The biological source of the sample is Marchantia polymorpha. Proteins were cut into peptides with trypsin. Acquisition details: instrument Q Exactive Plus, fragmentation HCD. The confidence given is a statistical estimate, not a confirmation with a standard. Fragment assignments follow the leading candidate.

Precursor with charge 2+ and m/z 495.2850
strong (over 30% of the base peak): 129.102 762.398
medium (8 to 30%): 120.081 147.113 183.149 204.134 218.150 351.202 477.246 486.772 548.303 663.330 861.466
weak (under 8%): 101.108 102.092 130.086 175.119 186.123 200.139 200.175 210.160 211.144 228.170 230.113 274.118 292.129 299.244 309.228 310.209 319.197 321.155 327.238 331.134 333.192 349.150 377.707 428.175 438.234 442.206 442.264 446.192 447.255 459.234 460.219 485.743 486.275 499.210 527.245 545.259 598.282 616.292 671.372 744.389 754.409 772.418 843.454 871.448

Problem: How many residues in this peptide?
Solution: Residues: 9.

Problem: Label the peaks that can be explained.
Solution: y1 (147.113); y2 (218.150); y3 (319.197); y4 (447.255); y5 (548.303); y6 (663.330); y7 (762.398); y8 (861.466); b2 (228.170); b3 (327.238); b4 (442.264); b6 (671.372); b7 (772.418); b8 (843.454); y1-H2O (129.102); y1-NH3 (130.086); y2-H2O (200.139); y7-H2O (744.389); b2-H2O (210.160); b2-NH3 (211.144); b3-H2O (309.228); b3-NH3 (310.209); b7-H2O (754.409); b7-H2O++ (377.707); a1 (101.108); a2 (200.175); a3 (299.244); prec-H2O++ (486.275); prec-NH3++ (486.772); int(TQ) (230.113)

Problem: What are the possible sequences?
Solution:
#1 KVVDTQTAK: 0.99